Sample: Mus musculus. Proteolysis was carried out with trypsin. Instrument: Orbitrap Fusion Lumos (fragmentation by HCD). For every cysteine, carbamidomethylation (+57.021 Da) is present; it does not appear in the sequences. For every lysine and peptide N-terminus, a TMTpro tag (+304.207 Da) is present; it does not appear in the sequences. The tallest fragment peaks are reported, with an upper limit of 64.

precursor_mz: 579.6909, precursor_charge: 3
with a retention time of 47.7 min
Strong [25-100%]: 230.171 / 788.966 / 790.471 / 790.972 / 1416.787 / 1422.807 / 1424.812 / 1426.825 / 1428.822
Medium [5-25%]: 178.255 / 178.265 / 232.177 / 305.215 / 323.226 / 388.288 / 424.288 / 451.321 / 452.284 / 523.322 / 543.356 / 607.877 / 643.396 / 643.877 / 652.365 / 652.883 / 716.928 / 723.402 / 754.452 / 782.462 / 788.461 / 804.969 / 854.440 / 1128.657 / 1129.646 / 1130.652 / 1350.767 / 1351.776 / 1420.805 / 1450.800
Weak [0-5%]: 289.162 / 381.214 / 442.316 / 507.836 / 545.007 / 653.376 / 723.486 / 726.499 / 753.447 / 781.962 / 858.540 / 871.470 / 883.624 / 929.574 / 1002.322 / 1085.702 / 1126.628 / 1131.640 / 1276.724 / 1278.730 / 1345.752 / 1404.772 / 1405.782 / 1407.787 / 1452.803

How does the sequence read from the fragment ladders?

Since the precursor at m/z 579.6909 has charge 3+, its neutral mass is 1736.051 Da.

y series, C-terminal residue first, counted from water plus a proton (19.018):
y1 451.321: +432.303 = K(+304.21)
y2 883.624: +432.303 = K(+304.21)
y4 1085.702: +202.078 = possibly A + M, or D + S, or T + T
Last y -> MH+ (whole peptide): 651.36 = a gap (residues unknown)

b series read N-terminus first; origin at a proton (1.007):
b1 452.284: +451.277 = F with the terminal +304.21
b2 523.322: +71.038 = A
b3 652.365: +129.043 = E
b4 723.402: +71.037 = A
b5 854.440: +131.038 = M
Interval from the last b ion to the full peptide (MH+ less H2O): 864.61 = possibly K(+304.21) + K(+304.21)

The peptide matched here is FAEAMKK; its mass is calculated as 1736.048 Da.

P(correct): 0.99
Fragment matches: 305.215 [tag ion], 424.288 [a1], 442.316 [y2++], 451.321 [y1], 452.284 [b1], 507.836 [y3++], 523.322 [b2], 543.356 [y4++], 607.877 [y5++], 643.396 [y6++], 643.877 [b6++], 652.365 [b3], 723.402 [b4], 854.440 [b5], 883.624 [y2], 1085.702 [y4]